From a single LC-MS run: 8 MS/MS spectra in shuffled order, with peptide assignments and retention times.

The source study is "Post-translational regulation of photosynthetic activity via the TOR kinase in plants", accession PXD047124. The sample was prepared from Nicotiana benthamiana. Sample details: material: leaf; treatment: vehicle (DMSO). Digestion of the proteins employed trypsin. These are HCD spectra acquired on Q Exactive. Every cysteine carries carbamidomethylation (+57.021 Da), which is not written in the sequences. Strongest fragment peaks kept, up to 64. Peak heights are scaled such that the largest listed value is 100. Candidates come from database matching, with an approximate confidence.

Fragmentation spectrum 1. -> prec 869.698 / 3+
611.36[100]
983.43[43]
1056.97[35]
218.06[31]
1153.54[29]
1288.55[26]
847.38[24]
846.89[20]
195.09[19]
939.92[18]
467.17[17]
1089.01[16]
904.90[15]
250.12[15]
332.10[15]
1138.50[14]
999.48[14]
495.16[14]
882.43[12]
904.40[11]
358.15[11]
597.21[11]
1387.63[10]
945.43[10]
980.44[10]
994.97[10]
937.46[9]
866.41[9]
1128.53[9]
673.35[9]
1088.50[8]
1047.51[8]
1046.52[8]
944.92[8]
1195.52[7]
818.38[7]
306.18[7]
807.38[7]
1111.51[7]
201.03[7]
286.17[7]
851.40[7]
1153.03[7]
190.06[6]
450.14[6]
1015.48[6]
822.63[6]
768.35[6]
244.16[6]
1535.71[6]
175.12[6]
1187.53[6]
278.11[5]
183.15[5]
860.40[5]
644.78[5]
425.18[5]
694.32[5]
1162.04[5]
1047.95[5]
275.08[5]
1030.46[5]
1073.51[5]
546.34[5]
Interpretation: GCNYFSADGTFVCEGESDPRNPK
Reliability: very high, 99%
Fragment assignments:
611.36[100] y5
983.43[43] y18++
1056.97[35] y19++
218.06[31] b2
1153.54[29] ?
1288.55[26] y11
847.38[24] y15++ 13C
846.89[20] y15++
195.09[19] ?
939.92[18] y17++
467.17[17] a4
1089.01[16] ?
904.90[15] y16++ 13C
250.12[15] int(NY-CO)
332.10[15] b3
1138.50[14] y20++
999.48[14] y9
495.16[14] b4
882.43[12] ?
904.40[11] y16++
358.15[11] ?
597.21[11] ?
1387.63[10] y12
945.43[10] ?
980.44[10] ?
994.97[10] ?
937.46[9] ?
866.41[9] ?
1128.53[9] y10
673.35[9] ?
1088.50[8] ?
1047.51[8] ?
1046.52[8] ?
944.92[8] ?
1195.52[7] y21++
818.38[7] y14++
306.18[7] y5++
807.38[7] ?
1111.51[7] y10-NH3
201.03[7] ?
286.17[7] ?
851.40[7] ?
1153.03[7] ?
190.06[6] a2
450.14[6] ?
1015.48[6] ?
822.63[6] ?
768.35[6] ?
244.16[6] y2
1535.71[6] ?
175.12[6] ?
1187.53[6] ?
278.11[5] int(NY)
183.15[5] ?
860.40[5] ?
644.78[5] y11++
425.18[5] int(NYF)
694.32[5] y12++
1162.04[5] ?
1047.95[5] y19-H2O++
275.08[5] int(CN)
1030.46[5] ?
1073.51[5] ?
546.34[5] ?
Eluted at 27.7 min

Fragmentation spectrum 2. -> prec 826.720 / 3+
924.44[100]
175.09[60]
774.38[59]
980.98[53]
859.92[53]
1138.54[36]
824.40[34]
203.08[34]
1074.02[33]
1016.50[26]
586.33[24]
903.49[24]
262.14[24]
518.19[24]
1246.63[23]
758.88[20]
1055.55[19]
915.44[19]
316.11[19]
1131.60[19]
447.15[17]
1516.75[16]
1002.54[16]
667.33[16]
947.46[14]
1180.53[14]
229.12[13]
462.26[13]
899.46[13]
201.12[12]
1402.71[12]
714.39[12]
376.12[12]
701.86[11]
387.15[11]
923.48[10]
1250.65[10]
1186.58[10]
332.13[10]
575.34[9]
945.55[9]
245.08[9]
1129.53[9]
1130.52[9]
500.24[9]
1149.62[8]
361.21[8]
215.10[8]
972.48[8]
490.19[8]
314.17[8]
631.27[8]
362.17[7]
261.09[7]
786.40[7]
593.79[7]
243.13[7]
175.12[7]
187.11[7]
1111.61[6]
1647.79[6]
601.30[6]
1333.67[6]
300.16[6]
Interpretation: AMEDAIEAMNGVDLDGRDITVDK
Reliability: very high, 99%
Fragment assignments:
924.44[100] y17++
175.09[60] a2
774.38[59] ?
980.98[53] y18++
859.92[53] y16++
1138.54[36] y21++
824.40[34] y15++
203.08[34] b2
1074.02[33] y20++
1016.50[26] y19++
586.33[24] ?
903.49[24] y8
262.14[24] y2
518.19[24] b5
1246.63[23] y11
758.88[20] y14++
1055.55[19] ?
915.44[19] y17-H2O++
316.11[19] int(EDA)
1131.60[19] y10
447.15[17] b4
1516.75[16] y14
1002.54[16] ?
667.33[16] ?
947.46[14] ?
1180.53[14] ?
229.12[13] int(DL)
462.26[13] y4
899.46[13] ?
201.12[12] int(TV)
1402.71[12] y13
714.39[12] ?
376.12[12] int(MED)
701.86[11] y13++
387.15[11] ?
923.48[10] ?
1250.65[10] ?
1186.58[10] ?
332.13[10] b3
575.34[9] y5
945.55[9] ?
245.08[9] int(ED)
1129.53[9] y21-H2O++
1130.52[9] ?
500.24[9] ?
1149.62[8] ?
361.21[8] y3
215.10[8] int(VD)
972.48[8] ?
490.19[8] a5
314.17[8] int(AIE)
631.27[8] b6
362.17[7] ?
261.09[7] int(ME)
786.40[7] ?
593.79[7] ?
243.13[7] int(IE)
175.12[7] ?
187.11[7] int(VD-CO)
1111.61[6] ?
1647.79[6] y15
601.30[6] ?
1333.67[6] ?
300.16[6] int(DAI)
Eluted at 36.8 min

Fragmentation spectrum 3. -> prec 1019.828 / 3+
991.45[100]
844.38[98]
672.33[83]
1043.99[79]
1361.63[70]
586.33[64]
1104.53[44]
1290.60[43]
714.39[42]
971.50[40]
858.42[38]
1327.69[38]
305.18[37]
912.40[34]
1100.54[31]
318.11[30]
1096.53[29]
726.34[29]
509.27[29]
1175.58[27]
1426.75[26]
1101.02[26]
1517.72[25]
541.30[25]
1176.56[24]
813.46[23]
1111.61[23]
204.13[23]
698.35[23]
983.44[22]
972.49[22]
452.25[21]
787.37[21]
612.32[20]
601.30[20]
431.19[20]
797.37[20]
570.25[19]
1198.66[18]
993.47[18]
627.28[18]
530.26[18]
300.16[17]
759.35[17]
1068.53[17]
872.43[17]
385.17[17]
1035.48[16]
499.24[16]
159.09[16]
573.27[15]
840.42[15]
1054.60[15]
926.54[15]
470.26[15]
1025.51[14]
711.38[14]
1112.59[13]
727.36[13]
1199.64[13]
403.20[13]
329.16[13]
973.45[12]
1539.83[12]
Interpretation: MDALVAAWLPGTEGQGVADALFGDYGFTGK
Reliability: very high, 99%
Fragment assignments:
991.45[100] y9
844.38[98] y8
672.33[83] b7
1043.99[79] y21++
1361.63[70] y13
586.33[64] ?
1104.53[44] y10
1290.60[43] y12
714.39[42] ?
971.50[40] b9
858.42[38] b8
1327.69[38] ?
305.18[37] y3
912.40[34] ?
1100.54[31] ?
318.11[30] b3
1096.53[29] ?
726.34[29] ?
509.27[29] y5
1175.58[27] y11
1426.75[26] ?
1101.02[26] ?
1517.72[25] y15
541.30[25] ?
1176.56[24] ?
813.46[23] ?
1111.61[23] ?
204.13[23] y2
698.35[23] ?
983.44[22] ?
972.49[22] ?
452.25[21] y4
787.37[21] y7
612.32[20] ?
601.30[20] b6
431.19[20] b4
797.37[20] ?
570.25[19] int(PGTEGQ)
1198.66[18] ?
993.47[18] ?
627.28[18] ?
530.26[18] b5
300.16[17] int(DAL)
759.35[17] ?
1068.53[17] ?
872.43[17] ?
385.17[17] int(PGTE)
1035.48[16] y21-NH3++
499.24[16] ?
159.09[16] imm W
573.27[15] ?
840.42[15] ?
1054.60[15] ?
926.54[15] ?
470.26[15] ?
1025.51[14] ?
711.38[14] ?
1112.59[13] ?
727.36[13] ?
1199.64[13] ?
403.20[13] a4
329.16[13] int(AAW)
973.45[12] y9-H2O
1539.83[12] ?
Eluted at 59.0 min

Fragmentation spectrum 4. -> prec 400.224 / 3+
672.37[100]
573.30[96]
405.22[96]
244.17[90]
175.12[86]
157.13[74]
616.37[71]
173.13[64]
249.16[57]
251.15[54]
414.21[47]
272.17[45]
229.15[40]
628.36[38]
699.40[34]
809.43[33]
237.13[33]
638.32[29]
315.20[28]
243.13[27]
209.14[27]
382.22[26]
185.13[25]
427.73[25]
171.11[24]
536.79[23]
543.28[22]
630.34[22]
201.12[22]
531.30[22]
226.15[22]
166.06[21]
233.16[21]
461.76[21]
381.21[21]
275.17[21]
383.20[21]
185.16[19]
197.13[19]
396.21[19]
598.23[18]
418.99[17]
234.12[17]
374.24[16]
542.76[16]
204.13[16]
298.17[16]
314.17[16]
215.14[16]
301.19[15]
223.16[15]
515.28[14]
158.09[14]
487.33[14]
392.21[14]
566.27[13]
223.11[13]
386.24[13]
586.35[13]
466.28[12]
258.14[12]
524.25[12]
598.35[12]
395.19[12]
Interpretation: LYLHVGGNTPK
Reliability: very high, 99%
Fragment assignments:
672.37[100] y7
573.30[96] y6
405.22[96] y8++
244.17[90] y2
175.12[86] ?
157.13[74] ?
616.37[71] ?
173.13[64] ?
249.16[57] a2
251.15[54] ?
414.21[47] int(YLH)
272.17[45] ?
229.15[40] ?
628.36[38] ?
699.40[34] ?
809.43[33] y8
237.13[33] ?
638.32[29] ?
315.20[28] ?
243.13[27] ?
209.14[27] ?
382.22[26] ?
185.13[25] ?
427.73[25] b8++
171.11[24] ?
536.79[23] ?
543.28[22] y10++
630.34[22] ?
201.12[22] ?
531.30[22] ?
226.15[22] y2-H2O
166.06[21] ?
233.16[21] ?
461.76[21] y9++
381.21[21] ?
275.17[21] ?
383.20[21] ?
185.16[19] ?
197.13[19] ?
396.21[19] y8-H2O++
598.23[18] ?
418.99[17] ?
234.12[17] ?
374.24[16] ?
542.76[16] ?
204.13[16] ?
298.17[16] ?
314.17[16] ?
215.14[16] ?
301.19[15] ?
223.16[15] ?
515.28[14] ?
158.09[14] ?
487.33[14] ?
392.21[14] ?
566.27[13] ?
223.11[13] ?
386.24[13] ?
586.35[13] ?
466.28[12] ?
258.14[12] ?
524.25[12] ?
598.35[12] ?
395.19[12] ?
Eluted at 15.9 min

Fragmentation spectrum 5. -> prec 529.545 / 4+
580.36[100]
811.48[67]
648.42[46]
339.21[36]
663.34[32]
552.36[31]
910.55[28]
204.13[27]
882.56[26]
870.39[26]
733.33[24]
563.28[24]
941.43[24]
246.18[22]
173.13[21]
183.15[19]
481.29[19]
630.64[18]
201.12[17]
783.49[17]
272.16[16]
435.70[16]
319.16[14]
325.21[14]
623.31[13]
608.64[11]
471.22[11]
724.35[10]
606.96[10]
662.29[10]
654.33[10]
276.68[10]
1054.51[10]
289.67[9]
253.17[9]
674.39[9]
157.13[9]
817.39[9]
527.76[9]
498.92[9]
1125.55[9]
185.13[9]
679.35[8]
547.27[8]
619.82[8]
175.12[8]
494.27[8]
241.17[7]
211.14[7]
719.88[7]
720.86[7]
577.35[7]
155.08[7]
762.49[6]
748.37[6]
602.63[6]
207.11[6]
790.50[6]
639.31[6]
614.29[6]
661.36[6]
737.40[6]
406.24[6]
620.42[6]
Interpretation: VVRGPAPLSLALAHADIDDGK
Reliability: very high, 99%
Fragment assignments:
580.36[100] b6
811.48[67] ?
648.42[46] ?
339.21[36] b7++
663.34[32] y13++
552.36[31] a6
910.55[28] ?
204.13[27] y2
882.56[26] ?
870.39[26] y8
733.33[24] y7
563.28[24] y11++
941.43[24] y9
246.18[22] ?
173.13[21] int(LS-CO)
183.15[19] int(PL-CO)
481.29[19] ?
630.64[18] ?
201.12[17] int(LS)
783.49[17] ?
272.16[16] int(SLA)
435.70[16] y8++
319.16[14] y3
325.21[14] ?
623.31[13] ?
608.64[11] ?
471.22[11] y9++
724.35[10] ?
606.96[10] ?
662.29[10] ?
654.33[10] y13-H2O++
276.68[10] ?
1054.51[10] y10
289.67[9] ?
253.17[9] ?
674.39[9] ?
157.13[9] int(LA-CO)
817.39[9] ?
527.76[9] y10++
498.92[9] ?
1125.55[9] y11
185.13[9] int(LA)
679.35[8] ?
547.27[8] y5
619.82[8] y12++
175.12[8] ?
494.27[8] ?
241.17[7] ?
211.14[7] int(PL)
719.88[7] y14++
720.86[7] ?
577.35[7] ?
155.08[7] int(GP)
762.49[6] a8
748.37[6] ?
602.63[6] ?
207.11[6] ?
790.50[6] b8
639.31[6] ?
614.29[6] ?
661.36[6] ?
737.40[6] ?
406.24[6] ?
620.42[6] ?
Eluted at 31.0 min

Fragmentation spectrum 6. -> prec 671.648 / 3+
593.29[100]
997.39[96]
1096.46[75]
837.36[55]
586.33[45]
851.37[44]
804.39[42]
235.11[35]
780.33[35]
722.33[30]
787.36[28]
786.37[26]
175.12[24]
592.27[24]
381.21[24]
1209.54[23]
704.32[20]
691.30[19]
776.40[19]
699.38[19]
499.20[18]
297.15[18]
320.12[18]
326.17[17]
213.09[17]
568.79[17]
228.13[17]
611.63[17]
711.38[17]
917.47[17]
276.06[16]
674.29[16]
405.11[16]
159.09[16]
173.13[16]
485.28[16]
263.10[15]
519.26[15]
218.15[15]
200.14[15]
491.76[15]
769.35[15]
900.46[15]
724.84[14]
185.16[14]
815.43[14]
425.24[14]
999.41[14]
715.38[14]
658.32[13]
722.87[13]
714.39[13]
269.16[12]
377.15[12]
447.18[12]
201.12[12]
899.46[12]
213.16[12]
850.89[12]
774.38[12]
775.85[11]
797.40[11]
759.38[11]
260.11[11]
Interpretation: AGSVFDNILVCDEPDYAK
Reliability: very high, 98%
Fragment assignments:
593.29[100] y5
997.39[96] y8
1096.46[75] y9
837.36[55] y7
586.33[45] ?
851.37[44] ?
804.39[42] b8
235.11[35] int(YA)
780.33[35] ?
722.33[30] y6
787.36[28] b8-NH3
786.37[26] b8-H2O
175.12[24] ?
592.27[24] ?
381.21[24] y3
1209.54[23] y10
704.32[20] y6-H2O
691.30[19] b7
776.40[19] ?
699.38[19] ?
499.20[18] y8++
297.15[18] ?
320.12[18] ?
326.17[17] ?
213.09[17] int(PD)
568.79[17] ?
228.13[17] int(NI)
611.63[17] ?
711.38[17] ?
917.47[17] b9
276.06[16] int(CD)
674.29[16] ?
405.11[16] int(CDE)
159.09[16] ?
173.13[16] ?
485.28[16] ?
263.10[15] int(FD)
519.26[15] ?
218.15[15] y2
200.14[15] y2-H2O
491.76[15] ?
769.35[15] ?
900.46[15] ?
724.84[14] ?
185.16[14] int(LV-CO)
815.43[14] ?
425.24[14] ?
999.41[14] ?
715.38[14] ?
658.32[13] ?
722.87[13] ?
714.39[13] ?
269.16[12] ?
377.15[12] int(FDN)
447.18[12] int(PDYA)
201.12[12] y2-NH3
899.46[12] b9-H2O
213.16[12] int(LV)
850.89[12] ?
774.38[12] ?
775.85[11] ?
797.40[11] ?
759.38[11] ?
260.11[11] int(VC)
Eluted at 39.1 min

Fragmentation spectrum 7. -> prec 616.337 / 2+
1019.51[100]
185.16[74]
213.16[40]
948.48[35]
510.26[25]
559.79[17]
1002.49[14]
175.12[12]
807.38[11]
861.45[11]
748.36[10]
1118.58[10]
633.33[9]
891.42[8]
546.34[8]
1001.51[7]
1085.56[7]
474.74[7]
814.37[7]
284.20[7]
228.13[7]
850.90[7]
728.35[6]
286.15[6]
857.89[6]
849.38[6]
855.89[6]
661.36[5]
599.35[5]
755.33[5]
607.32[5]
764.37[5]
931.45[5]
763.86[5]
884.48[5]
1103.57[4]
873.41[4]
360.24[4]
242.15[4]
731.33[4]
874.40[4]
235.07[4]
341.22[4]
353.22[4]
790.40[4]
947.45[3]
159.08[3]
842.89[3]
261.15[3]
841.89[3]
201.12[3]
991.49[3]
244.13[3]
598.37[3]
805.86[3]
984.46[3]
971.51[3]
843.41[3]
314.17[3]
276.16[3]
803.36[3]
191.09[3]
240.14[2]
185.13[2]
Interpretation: LVASIDRESNK
Reliability: very high, 99%
Fragment assignments:
1019.51[100] y9
185.16[74] a2
213.16[40] b2
948.48[35] y8
510.26[25] y9++
559.79[17] y10++
1002.49[14] y9-NH3
175.12[12] ?
807.38[11] ?
861.45[11] y7
748.36[10] y6
1118.58[10] y10
633.33[9] y5
891.42[8] ?
546.34[8] ?
1001.51[7] y9-H2O
1085.56[7] b10
474.74[7] y8++
814.37[7] ?
284.20[7] b3
228.13[7] ?
850.90[7] ?
728.35[6] ?
286.15[6] int(RE)
857.89[6] ?
849.38[6] ?
855.89[6] ?
661.36[5] ?
599.35[5] b6
755.33[5] ?
607.32[5] prec-H2O++
764.37[5] ?
931.45[5] y8-NH3
763.86[5] ?
884.48[5] b8
1103.57[4] ?
873.41[4] ?
360.24[4] ?
242.15[4] ?
731.33[4] y6-NH3
874.40[4] ?
235.07[4] ?
341.22[4] ?
353.22[4] b4-H2O
790.40[4] ?
947.45[3] ?
159.08[3] int(AS)
842.89[3] ?
261.15[3] y2
841.89[3] ?
201.12[3] int(SI)
991.49[3] ?
244.13[3] y2-NH3
598.37[3] ?
805.86[3] ?
984.46[3] ?
971.51[3] b9
843.41[3] ?
314.17[3] ?
276.16[3] ?
803.36[3] ?
191.09[3] ?
240.14[2] ?
185.13[2] ?
Eluted at 11.4 min

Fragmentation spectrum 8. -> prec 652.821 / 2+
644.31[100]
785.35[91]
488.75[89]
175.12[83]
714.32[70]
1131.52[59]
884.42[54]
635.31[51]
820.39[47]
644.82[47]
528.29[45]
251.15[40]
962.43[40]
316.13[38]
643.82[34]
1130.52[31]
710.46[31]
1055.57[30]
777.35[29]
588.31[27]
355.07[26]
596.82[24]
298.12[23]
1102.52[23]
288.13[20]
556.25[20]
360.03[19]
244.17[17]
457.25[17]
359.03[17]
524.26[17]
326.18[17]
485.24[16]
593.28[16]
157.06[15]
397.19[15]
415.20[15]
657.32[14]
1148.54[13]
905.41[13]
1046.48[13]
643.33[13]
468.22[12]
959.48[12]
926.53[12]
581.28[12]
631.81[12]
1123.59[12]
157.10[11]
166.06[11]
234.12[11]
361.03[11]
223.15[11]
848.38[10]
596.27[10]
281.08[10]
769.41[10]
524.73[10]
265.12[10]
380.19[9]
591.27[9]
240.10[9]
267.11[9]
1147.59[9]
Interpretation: GVGDRYEAGGPAR
Reliability: very high, 99%
Fragment assignments:
644.31[100] prec-NH3++
785.35[91] ?
488.75[89] y9++
175.12[83] y1
714.32[70] ?
1131.52[59] y11-NH3
884.42[54] ?
635.31[51] ?
820.39[47] y8
644.82[47] ?
528.29[45] y6
251.15[40] ?
962.43[40] b10
316.13[38] ?
643.82[34] prec-H2O++
1130.52[31] b12
710.46[31] ?
1055.57[30] ?
777.35[29] b7
588.31[27] ?
355.07[26] ?
596.82[24] ?
298.12[23] ?
1102.52[23] a12
288.13[20] ?
556.25[20] ?
360.03[19] ?
244.17[17] ?
457.25[17] y5
359.03[17] ?
524.26[17] ?
326.18[17] y3-NH3
485.24[16] b5
593.28[16] ?
157.06[15] ?
397.19[15] ?
415.20[15] ?
657.32[14] y7
1148.54[13] y11
905.41[13] b9
1046.48[13] ?
643.33[13] ?
468.22[12] b5-NH3
959.48[12] y9-NH3
926.53[12] ?
581.28[12] ?
631.81[12] ?
1123.59[12] ?
157.10[11] b2
166.06[11] ?
234.12[11] ?
361.03[11] ?
223.15[11] ?
848.38[10] b8
596.27[10] ?
281.08[10] ?
769.41[10] ?
524.73[10] ?
265.12[10] ?
380.19[9] ?
591.27[9] ?
240.10[9] ?
267.11[9] ?
1147.59[9] ?
Eluted at 11.3 min